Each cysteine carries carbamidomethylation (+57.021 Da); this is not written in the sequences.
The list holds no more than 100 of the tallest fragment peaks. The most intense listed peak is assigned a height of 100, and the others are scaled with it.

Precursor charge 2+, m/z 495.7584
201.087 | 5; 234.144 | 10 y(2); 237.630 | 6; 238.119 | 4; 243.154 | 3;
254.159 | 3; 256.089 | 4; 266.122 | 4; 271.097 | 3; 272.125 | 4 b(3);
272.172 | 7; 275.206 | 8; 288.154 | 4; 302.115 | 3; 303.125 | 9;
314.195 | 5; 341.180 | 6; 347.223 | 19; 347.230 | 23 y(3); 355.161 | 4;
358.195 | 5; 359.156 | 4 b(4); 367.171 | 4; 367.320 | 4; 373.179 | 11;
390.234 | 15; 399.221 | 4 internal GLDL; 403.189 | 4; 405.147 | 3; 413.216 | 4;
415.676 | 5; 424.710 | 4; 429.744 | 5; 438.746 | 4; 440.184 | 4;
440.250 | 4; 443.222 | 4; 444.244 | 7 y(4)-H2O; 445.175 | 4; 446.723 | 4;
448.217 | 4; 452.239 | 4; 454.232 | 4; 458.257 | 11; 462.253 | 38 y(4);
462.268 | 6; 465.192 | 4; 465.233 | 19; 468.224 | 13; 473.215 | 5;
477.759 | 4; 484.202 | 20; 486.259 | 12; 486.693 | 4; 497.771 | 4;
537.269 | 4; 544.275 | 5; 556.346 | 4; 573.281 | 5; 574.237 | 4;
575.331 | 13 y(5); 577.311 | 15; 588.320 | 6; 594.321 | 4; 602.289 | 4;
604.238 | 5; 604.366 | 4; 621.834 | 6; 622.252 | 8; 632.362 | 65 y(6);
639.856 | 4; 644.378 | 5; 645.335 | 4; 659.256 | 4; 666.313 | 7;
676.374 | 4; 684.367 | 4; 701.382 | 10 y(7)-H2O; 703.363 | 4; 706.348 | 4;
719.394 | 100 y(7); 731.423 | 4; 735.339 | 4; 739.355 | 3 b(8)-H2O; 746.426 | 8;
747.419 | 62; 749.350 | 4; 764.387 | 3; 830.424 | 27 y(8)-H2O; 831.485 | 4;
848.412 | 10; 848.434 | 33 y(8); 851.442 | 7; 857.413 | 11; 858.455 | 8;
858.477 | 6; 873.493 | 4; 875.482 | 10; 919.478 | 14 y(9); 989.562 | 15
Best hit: AAESGLDLSK (near certain, 99%)
Modified residues: none
Precursor error: -0.7 ppm
Explained intensity: 38%
Bonds covered: 8 of 9
From protein: Dihydrolipoyllysine-residue succinyltransferase component of 2-oxoglutarate dehydrogenase complex (sucB, A0A0H3C529)
Organism: Caulobacter vibrioides
Observed mass: 989.502 Da

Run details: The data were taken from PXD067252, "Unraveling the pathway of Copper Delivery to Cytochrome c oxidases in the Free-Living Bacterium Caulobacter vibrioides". Sample source (organism): Caulobacter vibrioides NA1000. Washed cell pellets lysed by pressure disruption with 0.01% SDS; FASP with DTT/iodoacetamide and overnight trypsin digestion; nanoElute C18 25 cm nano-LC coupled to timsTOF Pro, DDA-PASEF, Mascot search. The sample: strain: NA1000; material: whole cells. Proteolysis was carried out with trypsin. The mass spectrometer used for acquisition was timsTOF Pro.